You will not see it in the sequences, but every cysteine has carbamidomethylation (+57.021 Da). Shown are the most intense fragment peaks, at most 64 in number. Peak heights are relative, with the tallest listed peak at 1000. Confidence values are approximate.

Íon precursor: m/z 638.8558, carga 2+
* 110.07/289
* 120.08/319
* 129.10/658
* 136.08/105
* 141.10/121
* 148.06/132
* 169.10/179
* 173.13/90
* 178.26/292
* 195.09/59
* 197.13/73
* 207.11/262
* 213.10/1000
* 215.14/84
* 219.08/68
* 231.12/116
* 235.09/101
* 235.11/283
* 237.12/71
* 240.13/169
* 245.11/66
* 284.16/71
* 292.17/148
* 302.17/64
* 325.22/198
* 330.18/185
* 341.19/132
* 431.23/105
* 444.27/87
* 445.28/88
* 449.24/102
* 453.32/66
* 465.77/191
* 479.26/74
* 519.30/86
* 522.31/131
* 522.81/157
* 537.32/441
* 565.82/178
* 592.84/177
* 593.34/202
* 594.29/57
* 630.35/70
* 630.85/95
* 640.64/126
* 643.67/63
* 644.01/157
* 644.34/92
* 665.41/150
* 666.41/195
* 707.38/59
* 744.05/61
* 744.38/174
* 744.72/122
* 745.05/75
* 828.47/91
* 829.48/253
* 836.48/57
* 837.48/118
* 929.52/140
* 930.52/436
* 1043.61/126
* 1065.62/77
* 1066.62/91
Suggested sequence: FSITYKPVKHG (secure, 99%)
Mods: none; Monoisotopic mass: 1275.6976 Da; Precursor error: -0.4 ppm; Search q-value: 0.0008; Observed mass: 1275.697 Da; Cleavage: one end was not made by the enzyme; Stretches of unproven order: F1-S2, P7-V8, H10-G11
Fragment matches: 213.10 [y2], 341.19 [y3], 537.32 [y5], 665.41 [y6], 828.47 [y7], 929.52 [y8], 235.11 [b2], 449.24 [b4], 195.09 [y2-H2O], 330.18 [b3-H2O], 431.23 [b4-H2O], 594.29 [b5-H2O], 207.11 [a2], 284.16 [int SIT-H2O], 302.17 [int SIT], 325.22 [int KPV], 453.32 [int KPVK], 110.07 [immonium H], 120.08 [immonium F], 136.08 [immonium Y]

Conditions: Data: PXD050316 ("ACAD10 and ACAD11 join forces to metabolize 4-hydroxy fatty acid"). Taxon: Homo sapiens. Peptides were generated by digestion with Glu-C. Spectra were recorded on Orbitrap Fusion Lumos using HCD fragmentation.